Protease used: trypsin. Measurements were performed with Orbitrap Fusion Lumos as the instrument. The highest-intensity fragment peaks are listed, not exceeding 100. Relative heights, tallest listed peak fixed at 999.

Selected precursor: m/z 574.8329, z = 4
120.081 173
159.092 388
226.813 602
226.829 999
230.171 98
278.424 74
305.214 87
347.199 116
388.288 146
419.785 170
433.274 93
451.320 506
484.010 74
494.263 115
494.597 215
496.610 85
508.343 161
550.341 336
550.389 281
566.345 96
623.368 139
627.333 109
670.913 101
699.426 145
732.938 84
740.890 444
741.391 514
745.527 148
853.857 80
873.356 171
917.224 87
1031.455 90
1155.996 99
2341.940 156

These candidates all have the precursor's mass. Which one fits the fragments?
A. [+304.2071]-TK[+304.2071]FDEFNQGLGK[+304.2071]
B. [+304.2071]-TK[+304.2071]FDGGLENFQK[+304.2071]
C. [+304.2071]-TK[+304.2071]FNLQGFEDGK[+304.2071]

Best fit: C

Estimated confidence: 0.99
Assigned peaks:
120.081 → imm F
305.214 → tag ion
419.785 → b(2)++
451.320 → y(1)
508.343 → y(2)
550.341 → b(4)++
623.368 → y(3)
670.913 → b(6)++
699.426 → b(7)++